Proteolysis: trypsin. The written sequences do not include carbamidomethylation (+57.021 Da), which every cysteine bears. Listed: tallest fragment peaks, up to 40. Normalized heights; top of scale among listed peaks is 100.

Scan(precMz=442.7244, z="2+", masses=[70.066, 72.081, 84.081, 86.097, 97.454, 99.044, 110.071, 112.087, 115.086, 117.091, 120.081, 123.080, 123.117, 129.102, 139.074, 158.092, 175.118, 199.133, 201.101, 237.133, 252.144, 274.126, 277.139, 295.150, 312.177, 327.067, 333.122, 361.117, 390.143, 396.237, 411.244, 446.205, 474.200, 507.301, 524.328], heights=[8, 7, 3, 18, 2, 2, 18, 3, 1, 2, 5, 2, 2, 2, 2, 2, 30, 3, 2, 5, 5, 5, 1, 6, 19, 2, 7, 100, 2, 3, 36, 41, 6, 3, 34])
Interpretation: AECLHVR (speculative, 35%); AECLVHR (speculative, 10%); none of these (tentative, 55%)
Assigned peaks (top candidate):
175.118  y1+
411.244  y3+
524.328  y4+
361.117  b3+
474.200  b4+
158.092  y1-NH3+
507.301  y4-NH3+
333.122  a3+
446.205  a4+
237.133  internal HV
72.081  imm. V
86.097  imm. L/I
110.071  imm. H
112.087  imm. R-NH3